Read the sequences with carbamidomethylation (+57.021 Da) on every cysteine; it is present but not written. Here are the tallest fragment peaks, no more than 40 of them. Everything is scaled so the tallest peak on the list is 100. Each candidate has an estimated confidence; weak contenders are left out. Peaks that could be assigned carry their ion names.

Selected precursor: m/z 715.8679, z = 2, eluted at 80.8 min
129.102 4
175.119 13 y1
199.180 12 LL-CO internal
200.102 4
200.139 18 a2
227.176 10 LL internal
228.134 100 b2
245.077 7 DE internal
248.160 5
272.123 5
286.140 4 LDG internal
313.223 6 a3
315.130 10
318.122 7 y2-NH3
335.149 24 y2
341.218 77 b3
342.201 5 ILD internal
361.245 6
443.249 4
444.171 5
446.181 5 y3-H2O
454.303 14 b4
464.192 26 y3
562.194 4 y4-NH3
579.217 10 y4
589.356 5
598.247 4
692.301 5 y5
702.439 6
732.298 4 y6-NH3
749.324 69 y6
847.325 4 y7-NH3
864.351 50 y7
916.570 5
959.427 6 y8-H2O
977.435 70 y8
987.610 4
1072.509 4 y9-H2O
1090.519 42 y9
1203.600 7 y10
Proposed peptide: [Carbamyl]-ALLILDGLDECR
Assignment confidence: 99%
Alternatives: none
Monoisotopic mass: 1429.7235 Da
Error: -1.6 ppm
Explained intensity: 90%
Cleavages seen: 10 of 11
Neutral mass: 1429.721 Da

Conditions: Taxon: Homo sapiens. Experimental condition: clinical group: histologically normal; time: adult; material: CD4+ T cells; extract: basic reversed-phase peptide fractionation; method: basic reversed-phase fractionation, LTQ Orbitrap Elite; fraction: 21. Proteins were proteolysed with trypsin. The technique used to fragment the peptides was HCD.